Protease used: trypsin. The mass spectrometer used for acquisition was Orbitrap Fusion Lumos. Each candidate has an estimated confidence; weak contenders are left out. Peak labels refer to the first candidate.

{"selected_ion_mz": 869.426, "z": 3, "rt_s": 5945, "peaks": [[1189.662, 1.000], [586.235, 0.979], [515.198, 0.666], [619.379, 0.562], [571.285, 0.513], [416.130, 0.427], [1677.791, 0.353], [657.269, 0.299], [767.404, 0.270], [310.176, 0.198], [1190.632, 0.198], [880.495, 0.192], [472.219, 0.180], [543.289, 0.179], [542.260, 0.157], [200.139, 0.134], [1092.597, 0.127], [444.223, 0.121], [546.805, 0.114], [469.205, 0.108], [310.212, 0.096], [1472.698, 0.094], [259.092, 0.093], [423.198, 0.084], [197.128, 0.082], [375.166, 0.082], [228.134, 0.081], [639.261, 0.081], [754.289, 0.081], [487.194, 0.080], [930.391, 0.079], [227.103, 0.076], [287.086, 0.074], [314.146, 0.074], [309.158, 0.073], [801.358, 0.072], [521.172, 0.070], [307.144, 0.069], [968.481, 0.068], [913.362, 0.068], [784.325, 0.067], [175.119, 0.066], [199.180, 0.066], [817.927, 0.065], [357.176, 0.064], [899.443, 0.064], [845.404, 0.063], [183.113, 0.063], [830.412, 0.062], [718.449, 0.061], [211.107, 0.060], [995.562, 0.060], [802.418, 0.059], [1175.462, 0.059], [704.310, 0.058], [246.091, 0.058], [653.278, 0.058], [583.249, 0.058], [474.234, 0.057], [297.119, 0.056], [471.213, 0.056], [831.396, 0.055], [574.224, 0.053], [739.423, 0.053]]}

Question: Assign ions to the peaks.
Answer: {"y2": 310.176, "y5": 619.379, "y6": 718.449, "y8": 995.562, "y9": 1092.597, "y9^2+": 546.805, "y10": 1189.662, "b2": 228.134, "b3": 357.176, "b4": 471.213, "b5": 542.260, "b7": 801.358, "b8": 930.391, "b10": 1175.462, "y14-17^2+": 830.412, "b2-17": 211.107, "b6-17": 653.278, "b7-17": 784.325, "b8-17": 913.362, "a2": 200.139, "int(PVI)": 310.212, "int(NAQ)": 314.146, "int(PNY)": 375.166, "int(PPNY)": 472.219, "int(PNYV)": 474.234, "int(PPNYV)": 571.285}

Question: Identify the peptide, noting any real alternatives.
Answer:
1. NLENAQMEMNIEPPNYVPVIYK (confidence 0.99)

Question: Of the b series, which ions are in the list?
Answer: b2, b3, b4, b5, b7, b8 and b10.

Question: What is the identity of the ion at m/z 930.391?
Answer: m/z 930.391 is b8: the first 8 residues (NLENAQME), charge 1+.

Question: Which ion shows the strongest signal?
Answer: The ion at m/z 1189.662 is y10, corresponding to the last 10 residues (PPNYVPVIYK), charge 1+.

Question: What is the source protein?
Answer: Peptidase M41 FtsH extracellular domain-containing protein (g.2611, A0A1B6FCD8, Cuerna arida), residues 225 to 246.